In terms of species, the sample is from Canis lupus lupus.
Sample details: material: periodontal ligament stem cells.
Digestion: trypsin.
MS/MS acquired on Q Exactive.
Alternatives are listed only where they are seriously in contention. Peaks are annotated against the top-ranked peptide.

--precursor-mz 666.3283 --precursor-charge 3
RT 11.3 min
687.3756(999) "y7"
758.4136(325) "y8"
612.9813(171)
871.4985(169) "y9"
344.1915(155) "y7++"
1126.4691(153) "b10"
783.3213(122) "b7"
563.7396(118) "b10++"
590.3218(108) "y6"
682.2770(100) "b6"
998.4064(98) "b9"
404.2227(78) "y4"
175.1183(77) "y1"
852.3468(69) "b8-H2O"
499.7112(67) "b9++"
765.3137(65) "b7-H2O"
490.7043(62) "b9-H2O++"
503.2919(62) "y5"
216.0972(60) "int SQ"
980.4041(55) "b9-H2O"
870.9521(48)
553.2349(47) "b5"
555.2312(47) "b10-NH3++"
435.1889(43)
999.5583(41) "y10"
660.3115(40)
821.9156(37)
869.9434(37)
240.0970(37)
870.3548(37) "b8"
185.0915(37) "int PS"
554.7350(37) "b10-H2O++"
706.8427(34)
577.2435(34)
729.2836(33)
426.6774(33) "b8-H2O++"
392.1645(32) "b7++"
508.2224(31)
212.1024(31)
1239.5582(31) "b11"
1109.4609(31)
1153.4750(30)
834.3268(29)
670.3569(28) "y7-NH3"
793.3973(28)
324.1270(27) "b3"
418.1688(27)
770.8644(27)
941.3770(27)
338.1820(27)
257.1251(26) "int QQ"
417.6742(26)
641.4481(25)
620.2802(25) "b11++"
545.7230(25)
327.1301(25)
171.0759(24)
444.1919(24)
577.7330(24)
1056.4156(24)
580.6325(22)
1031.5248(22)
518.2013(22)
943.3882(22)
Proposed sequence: AN[+0.9840]HTQETSQQLAPSVASAR
Match probability: 95%
Other contenders: none close
Modifications: deamidation on N2 | Molecular formula: C81H133N27O32 | Theoretical neutral mass: 1995.9610 Da | Cleavages seen: 13 of 18 | Protein: PDZ and LIM domain 5 (PDLIM5, A0A8P0SF54) | Protein positions: 317-335 | Residues whose order the peaks leave open: A1-H3, T4-Q5, A16-A18